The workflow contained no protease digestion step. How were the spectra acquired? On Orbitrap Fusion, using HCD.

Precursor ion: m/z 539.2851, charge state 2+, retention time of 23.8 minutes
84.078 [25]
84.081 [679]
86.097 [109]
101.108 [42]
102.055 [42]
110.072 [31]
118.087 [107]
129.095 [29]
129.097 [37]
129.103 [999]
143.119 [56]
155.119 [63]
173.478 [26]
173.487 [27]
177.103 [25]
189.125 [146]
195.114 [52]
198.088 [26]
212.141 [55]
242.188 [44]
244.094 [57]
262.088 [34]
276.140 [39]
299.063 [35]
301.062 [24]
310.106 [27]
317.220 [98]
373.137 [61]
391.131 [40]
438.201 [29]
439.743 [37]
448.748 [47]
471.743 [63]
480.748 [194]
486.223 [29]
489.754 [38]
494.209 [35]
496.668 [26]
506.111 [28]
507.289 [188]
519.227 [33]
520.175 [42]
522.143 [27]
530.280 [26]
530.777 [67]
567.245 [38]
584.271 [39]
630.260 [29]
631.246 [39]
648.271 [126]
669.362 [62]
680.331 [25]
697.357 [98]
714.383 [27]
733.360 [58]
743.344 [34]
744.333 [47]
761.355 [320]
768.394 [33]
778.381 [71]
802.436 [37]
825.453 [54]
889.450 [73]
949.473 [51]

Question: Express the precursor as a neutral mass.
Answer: 1076.556 Da, the result of (m/z minus 1.00728) times 2.

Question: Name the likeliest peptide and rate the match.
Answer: KM[Oxidation]NEEIKAV
Probability correct: 0.99

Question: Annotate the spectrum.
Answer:
y1	118.087
y2	189.125
y3	317.220
y7	802.436
y8	949.473
b2	276.140
b4	519.227
b5	648.271
b6	761.355
b7	889.450
b8++	480.748
b2-CH4SO	212.141
b5-CH4SO	584.271
b5-H2O	630.260
b5-NH3	631.246
b6-CH4SO	697.357
b6-H2O	743.344
b6-NH3	744.333
b7-CH4SO	825.453
b8-H2O++	471.743
a1	101.108
a6	733.360
parent-CH4SO++	507.289
parent-H2O++	530.280
parent-NH3++	530.777
internal NEE	373.137
internal M[Oxidation]NE	391.131
internal NEEI	486.223
internal M[Oxidation]NEE	520.175
Imm-K-NH3	84.081
Imm-L/I	86.097
Imm-E	102.055

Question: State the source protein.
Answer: Zinc finger E-box-binding homeobox 2 (ZEB2, O60315), residues 605 to 613.